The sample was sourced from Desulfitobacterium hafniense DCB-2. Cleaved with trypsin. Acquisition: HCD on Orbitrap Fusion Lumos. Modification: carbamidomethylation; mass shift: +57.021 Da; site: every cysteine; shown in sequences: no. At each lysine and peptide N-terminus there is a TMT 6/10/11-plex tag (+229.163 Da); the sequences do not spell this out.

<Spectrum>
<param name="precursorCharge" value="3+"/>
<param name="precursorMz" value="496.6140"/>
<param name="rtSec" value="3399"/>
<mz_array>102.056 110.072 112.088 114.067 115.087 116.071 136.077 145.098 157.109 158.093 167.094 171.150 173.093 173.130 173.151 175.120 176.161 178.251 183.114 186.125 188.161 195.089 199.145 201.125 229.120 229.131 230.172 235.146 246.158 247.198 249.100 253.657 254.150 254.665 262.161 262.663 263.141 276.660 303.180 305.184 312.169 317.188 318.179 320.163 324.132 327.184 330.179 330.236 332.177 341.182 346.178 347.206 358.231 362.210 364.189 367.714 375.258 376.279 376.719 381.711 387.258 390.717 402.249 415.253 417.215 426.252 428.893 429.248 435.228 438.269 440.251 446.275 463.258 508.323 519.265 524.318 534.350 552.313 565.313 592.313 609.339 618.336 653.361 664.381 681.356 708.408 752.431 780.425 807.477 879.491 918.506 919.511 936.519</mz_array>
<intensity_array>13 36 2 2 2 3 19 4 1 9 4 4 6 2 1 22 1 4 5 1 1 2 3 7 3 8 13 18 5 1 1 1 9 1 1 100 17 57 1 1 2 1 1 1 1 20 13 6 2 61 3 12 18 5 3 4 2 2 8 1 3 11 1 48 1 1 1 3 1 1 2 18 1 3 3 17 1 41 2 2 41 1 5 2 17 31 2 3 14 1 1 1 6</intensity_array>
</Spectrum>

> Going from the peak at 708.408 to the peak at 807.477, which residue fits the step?
The match is valine (V): gap 99.069, residue mass 99.068.

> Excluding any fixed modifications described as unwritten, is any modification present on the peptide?
No, there is none to report.

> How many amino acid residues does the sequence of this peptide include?
Residue count: 11.

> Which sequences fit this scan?
QGHEVVYVTAR
Assignment confidence: secure
Other contenders: none

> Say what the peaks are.
102.06 (immonium E), 110.07 (immonium H), 112.09 (immonium R-NH3), 136.08 (immonium Y), 145.10 (int. TA-CO), 157.11 (y1-H2O), 158.09 (y1-NH3), 167.09 (int. GH-CO), 171.15 (int. VV-CO), 173.09 (int. TA), 173.13 (int. VT-CO), 175.12 (y1), 183.11 (int. VT-H2O), 195.09 (int. GH), 199.15 (int. VV), 201.13 (int. VT), 229.12 (int. EV), 229.13 (y2-NH3), 230.17 (tag ion), 235.15 (int. VY-CO), 246.16 (y2), 263.14 (int. VY), 276.66 (b3(2+)), 324.13 (int. GHE), 330.18 (y3-NH3), 330.24 (a1), 332.18 (b4-H2O(2+)), 341.18 (b4(2+)), 346.18 (int. YVT-H2O), 347.21 (y3), 358.23 (b1), 362.21 (int. VVY), 364.19 (int. YVT), 381.71 (b5-H2O(2+)), 387.26 (a2), 390.72 (b5(2+)), 415.25 (b2), 429.25 (y4-NH3), 435.23 (int. YVTA), 440.25 (b6(2+)), 446.28 (y4), 463.26 (int. VYVT), 524.32 (a3), 552.31 (b3), 592.31 (y5-NH3), 609.34 (y5), 653.36 (a4), 681.36 (b4), 708.41 (y6), 752.43 (a5), 780.43 (b5), 807.48 (y7), 879.49 (b6), 918.51 (y8-H2O), 919.51 (y8-H2O M+1), 936.52 (y8)

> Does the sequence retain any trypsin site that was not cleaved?
No.

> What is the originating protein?
Nucleotidase (Dhaf_0800, B8FWX7), residues 80 to 90.

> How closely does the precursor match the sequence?
Error +7.2 ppm vs. calculated m/z 496.6104.

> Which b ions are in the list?
b1, b2, b3, b4, b5 and b6.